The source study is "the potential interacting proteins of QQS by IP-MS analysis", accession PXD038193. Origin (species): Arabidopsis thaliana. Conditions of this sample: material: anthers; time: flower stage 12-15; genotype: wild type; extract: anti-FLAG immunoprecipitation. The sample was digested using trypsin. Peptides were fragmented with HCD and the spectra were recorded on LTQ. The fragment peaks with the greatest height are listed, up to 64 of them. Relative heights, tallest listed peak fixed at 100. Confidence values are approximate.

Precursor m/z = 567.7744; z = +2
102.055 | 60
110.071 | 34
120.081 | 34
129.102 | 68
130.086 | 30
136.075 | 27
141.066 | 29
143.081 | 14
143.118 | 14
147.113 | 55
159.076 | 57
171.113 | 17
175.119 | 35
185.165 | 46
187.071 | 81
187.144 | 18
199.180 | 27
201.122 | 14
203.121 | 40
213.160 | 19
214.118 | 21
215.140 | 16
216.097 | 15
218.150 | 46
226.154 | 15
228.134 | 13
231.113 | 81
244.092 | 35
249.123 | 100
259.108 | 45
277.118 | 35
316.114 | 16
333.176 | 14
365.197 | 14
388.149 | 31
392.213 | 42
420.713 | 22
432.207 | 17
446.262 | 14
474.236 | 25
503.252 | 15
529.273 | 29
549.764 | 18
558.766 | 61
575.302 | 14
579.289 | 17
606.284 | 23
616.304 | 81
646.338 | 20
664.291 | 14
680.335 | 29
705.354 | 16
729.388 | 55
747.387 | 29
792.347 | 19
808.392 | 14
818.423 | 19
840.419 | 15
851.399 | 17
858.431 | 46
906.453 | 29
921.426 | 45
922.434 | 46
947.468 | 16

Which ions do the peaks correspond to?
147.113 y1, 392.213 y4, 529.273 y5, 616.304 y6, 729.388 y7, 365.197 y7++, 858.431 y8, 503.252 y9++, 277.118 b2, 129.102 y1-H2O, 130.086 y1-NH3, 840.419 y8-H2O, 420.713 y8-H2O++, 259.108 b2-H2O, 388.149 b3-H2O, 102.055 a1, 249.123 a2, 558.766 p-H2O++, 141.066 int GT-H2O, 159.076 int GT, 201.122 int LS, 110.071 imm. H, 120.081 imm. F

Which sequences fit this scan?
{"EFELSHSGTK": "firm"}

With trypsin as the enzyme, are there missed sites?
None present.

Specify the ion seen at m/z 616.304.
Identity of m/z 616.304: y6 - the last 6 residues (SHSGTK), charge 1+.

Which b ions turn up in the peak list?
b2.